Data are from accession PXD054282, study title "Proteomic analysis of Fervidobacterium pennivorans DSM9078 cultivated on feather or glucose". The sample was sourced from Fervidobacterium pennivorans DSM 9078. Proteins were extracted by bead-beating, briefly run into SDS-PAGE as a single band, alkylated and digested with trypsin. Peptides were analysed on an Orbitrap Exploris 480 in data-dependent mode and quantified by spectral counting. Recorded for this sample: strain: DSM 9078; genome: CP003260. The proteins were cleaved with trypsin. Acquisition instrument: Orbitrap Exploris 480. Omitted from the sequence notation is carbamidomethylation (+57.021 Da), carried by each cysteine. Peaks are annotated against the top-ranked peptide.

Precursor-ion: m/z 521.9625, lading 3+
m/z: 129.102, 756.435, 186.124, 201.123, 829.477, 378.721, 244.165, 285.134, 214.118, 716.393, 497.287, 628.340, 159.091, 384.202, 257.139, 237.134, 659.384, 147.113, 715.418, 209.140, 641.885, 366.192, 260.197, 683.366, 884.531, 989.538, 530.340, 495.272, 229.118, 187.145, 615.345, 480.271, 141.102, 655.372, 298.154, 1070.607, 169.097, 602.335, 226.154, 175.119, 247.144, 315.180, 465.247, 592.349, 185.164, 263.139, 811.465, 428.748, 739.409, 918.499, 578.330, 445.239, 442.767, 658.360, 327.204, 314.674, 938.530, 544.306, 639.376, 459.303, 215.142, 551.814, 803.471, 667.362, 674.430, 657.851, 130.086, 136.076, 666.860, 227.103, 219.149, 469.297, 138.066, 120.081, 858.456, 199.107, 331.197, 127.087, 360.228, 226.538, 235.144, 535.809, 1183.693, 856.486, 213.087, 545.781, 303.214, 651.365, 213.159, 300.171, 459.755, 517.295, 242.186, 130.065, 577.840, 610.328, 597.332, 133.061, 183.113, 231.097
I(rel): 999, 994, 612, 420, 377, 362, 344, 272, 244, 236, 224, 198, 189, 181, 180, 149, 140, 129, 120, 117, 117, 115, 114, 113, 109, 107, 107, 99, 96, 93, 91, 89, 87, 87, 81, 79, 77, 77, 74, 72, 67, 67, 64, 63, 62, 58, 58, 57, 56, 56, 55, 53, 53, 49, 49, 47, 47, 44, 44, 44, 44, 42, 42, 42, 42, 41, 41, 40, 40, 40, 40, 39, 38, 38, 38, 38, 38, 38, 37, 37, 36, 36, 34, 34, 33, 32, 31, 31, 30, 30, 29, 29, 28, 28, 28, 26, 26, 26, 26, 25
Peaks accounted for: [(147.113, "y1"), (244.165, "y2"), (858.456, "y8"), (237.134, "b2"), (465.247, "b4"), (578.330, "b5"), (129.102, "y1-H2O"), (130.086, "y1-NH3"), (226.154, "y2-H2O"), (655.372, "y12-H2O^2+"), (545.781, "b10-H2O^2+"), (209.140, "a2")]
First choice: HVVEIKEDGTIVPK, probability 90%
PTMs: none | Formula: C70H118N18O22 | Calculated mass: 1562.8668 Da | Bond coverage: 6 of 13 | From protein: ABC-type dipeptide/oligopeptide/nickel transport system, permease component (Ferpe_1839, H9UEE7) | Protein's organism: Fervidobacterium pennivorans | Order not fixed by the main ion series: H1-V2, V3-E4, E7-V12